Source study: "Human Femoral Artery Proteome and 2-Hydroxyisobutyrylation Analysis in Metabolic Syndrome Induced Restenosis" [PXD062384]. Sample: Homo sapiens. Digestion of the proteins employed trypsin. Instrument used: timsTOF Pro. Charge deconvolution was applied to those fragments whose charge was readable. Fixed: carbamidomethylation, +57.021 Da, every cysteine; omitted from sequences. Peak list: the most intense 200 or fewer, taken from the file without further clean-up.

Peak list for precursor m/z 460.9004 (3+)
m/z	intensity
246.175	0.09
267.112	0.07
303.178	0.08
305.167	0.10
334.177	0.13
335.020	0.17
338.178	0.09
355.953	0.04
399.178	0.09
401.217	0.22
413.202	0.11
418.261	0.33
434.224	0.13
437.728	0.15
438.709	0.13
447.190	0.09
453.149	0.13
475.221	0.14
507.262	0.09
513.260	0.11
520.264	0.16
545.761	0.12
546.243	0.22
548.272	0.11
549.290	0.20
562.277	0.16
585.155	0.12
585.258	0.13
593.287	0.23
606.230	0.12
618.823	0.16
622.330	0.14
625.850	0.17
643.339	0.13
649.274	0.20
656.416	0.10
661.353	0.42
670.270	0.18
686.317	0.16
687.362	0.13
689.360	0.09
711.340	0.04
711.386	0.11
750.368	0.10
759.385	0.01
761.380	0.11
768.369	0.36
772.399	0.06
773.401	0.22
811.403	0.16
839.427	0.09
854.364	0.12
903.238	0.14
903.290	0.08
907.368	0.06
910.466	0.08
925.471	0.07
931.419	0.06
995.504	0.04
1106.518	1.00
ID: GSIQQVTHEPER
Match confidence: almost certain, 99%
Modified residues: none | Formula: C57H93N19O21 | Monoisotopic mass: 1379.6793 Da | Error: +0.0 ppm | Share of listed intensity explained: 25% | Bonds covered: 6 of 11 | Precursor neutral mass: 1379.679 Da | Order not shown by the fragments: G1-S2, T7-E9, P10-R12
Matched peaks: y9-NH3 = 1106.518, y6 = 768.369, y3 = 401.217, y10^2 = 618.823, y9^2 = 562.277, y7^2 = 434.224, y6-H2O = 750.368, y8 = 995.504